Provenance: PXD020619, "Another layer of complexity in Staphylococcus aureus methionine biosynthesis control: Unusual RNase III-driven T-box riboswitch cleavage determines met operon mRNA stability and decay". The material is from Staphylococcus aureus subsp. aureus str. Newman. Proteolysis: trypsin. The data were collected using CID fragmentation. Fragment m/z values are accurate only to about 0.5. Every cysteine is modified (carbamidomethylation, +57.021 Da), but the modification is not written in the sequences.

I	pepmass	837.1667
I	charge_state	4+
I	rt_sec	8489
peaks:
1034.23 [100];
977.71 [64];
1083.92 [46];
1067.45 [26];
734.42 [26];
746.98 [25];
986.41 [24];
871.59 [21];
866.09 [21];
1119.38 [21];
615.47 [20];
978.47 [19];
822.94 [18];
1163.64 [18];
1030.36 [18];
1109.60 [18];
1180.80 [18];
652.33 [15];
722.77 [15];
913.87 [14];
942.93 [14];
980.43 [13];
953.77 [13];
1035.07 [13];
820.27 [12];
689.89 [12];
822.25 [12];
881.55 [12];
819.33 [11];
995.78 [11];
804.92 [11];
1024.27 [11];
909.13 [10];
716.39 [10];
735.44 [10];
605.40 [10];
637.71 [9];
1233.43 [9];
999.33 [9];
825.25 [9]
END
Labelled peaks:
605.40  y5+
734.42  y6+
881.55  y7+
1180.80  y10+
980.43  b8+
977.71  b16++
1034.23  b17++
1083.92  b18++
1233.43  b21++
716.39  y6-H2O+
1163.64  y10-NH3+
615.47  b5-H2O+
1109.60  y9+ or b9+
1119.38  y19++ or b19++
735.44  y6+ isotope
Best hit: IKDIYESMEEIADKCQIVANNFETIIMK
Assignment confidence: 0.90
Chemical formula: C146H237N35O48S3 | Error: +1.0 ppm | Matched intensity: 51% | Bond coverage: 7 of 27 | Organism: Staphylococcus aureus | Precursor neutral mass: 3344.638 Da